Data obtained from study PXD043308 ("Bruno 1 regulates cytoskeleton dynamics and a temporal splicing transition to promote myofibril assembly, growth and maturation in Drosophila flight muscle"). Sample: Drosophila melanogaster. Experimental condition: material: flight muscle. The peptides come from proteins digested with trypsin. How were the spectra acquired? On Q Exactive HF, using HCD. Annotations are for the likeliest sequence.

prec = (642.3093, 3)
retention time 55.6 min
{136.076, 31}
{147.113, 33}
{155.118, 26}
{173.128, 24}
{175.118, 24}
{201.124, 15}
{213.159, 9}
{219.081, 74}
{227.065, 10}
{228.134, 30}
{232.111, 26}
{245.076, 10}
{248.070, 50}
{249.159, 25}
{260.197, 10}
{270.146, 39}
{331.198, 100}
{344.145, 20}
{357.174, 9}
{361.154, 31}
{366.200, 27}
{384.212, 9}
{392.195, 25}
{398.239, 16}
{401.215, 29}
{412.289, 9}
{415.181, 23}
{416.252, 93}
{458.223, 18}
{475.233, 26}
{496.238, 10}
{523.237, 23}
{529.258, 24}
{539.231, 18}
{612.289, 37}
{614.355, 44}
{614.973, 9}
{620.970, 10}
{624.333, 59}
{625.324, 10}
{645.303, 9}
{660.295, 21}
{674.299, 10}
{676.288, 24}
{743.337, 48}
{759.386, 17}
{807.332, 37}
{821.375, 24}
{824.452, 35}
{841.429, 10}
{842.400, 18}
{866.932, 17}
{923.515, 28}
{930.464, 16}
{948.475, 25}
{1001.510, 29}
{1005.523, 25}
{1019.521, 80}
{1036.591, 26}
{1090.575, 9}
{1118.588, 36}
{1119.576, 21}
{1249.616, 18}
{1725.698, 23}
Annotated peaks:
147.113,y1
392.195,y4
539.231,y5
676.288,y6
807.332,y7
245.076,b2
344.145,b3
948.475,b8
1019.521,b9
1118.588,b10
1249.616,b11
625.324,b11^2+
475.233,y5-CH4SO
612.289,y6-CH4SO
743.337,y7-CH4SO
842.400,y8-CH4SO
227.065,b2-H2O
645.303,b5-H2O
930.464,b8-H2O
1001.510,b9-H2O
620.970,precursor-CH4SO^3+
136.076,immonium Y
Proposed sequence: EDVYRITAAVMHM[+15.9949]GGMK, more likely than not; or EDVYRITAAVM[+15.9949]HMGGMK, less likely
Too few site-determining ions to place the modification firmly.
Measured neutral mass: 1923.906 Da
Likely co-fragmented peptide: SC[+57.0215]LVSLGYSIGK/2 at m/z 642.34, with b2 248.070, b3 361.154, y6 624.333, y8 824.452, y9 923.515